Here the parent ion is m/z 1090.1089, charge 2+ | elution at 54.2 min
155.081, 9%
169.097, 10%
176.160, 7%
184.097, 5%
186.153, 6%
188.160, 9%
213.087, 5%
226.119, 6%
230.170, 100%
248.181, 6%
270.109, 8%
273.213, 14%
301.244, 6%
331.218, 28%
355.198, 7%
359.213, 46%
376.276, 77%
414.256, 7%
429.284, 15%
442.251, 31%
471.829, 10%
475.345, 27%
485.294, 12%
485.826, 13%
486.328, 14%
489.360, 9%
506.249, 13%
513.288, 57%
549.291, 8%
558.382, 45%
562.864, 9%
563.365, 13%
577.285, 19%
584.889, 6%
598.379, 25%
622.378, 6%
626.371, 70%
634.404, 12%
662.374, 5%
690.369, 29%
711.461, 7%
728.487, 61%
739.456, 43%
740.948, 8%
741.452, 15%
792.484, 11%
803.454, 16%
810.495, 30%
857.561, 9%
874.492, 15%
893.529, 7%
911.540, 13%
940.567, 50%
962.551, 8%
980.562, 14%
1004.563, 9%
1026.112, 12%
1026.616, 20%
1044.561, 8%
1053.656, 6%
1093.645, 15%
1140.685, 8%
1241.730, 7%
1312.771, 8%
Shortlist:
- [TMT6plex]-EM[Oxidation]ALLATSLPDGIM[Oxidation]VK[TMT6plex] (0.99)
PTMs: a TMT 6/10/11-plex tag on the N-terminus, oxidation on M2, oxidation on M14 and a TMT 6/10/11-plex tag on K16; Calculated mass: 2178.2046 Da; Precursor error: -0.6 ppm; Share of listed intensity explained: 71%; Bond coverage: 11 of 15; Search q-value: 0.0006; Protein match: (E3-independent) E2 ubiquitin-conjugating enzyme UBE2O (Ube2o, Q6ZPJ3); Location: 958-973; Taxon: Mus musculus; Precursor neutral mass: 2178.203 Da
Marked peaks: 230.17: tag ion | 270.11: internal PDG | 331.22: a1 | 359.21: b1 | 376.28: y1 | 442.25: b2-CH4SO | 475.35: y2 | 506.25: b2 | 513.29: b3-CH4SO | 549.29: a3 | 558.38: y3-CH4SO | 577.29: b3 | 622.38: y3 | 626.37: b4-CH4SO | 662.37: a4 | 690.37: b4 | 728.49: y5-CH4SO | 739.46: b5-CH4SO | 792.48: y5 | 803.45: b5 | 810.50: b6-CH4SO | 874.49: b6 | 911.54: b7-CH4SO | 940.57: y7-CH4SO | 1004.56: y7 | 1044.56: b8-H2O | 1053.66: y8-CH4SO | 1140.69: y9-CH4SO | 1241.73: y10-CH4SO | 1312.77: y11-CH4SO

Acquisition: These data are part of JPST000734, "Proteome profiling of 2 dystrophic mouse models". Derived from Mus musculus. Experimental condition: strain: C57BL/6 background; material: tibialis anterior muscle; health: mixed: healthy and Duchenne muscular dystrophy models; time: 80 weeks of age; multiplexed genotypes: wild type, mdx, mdx52 (3 mice each); fraction: IEF fraction 34. The peptides come from proteins digested with trypsin. Fragment spectra were generated by HCD and measured on Q Exactive.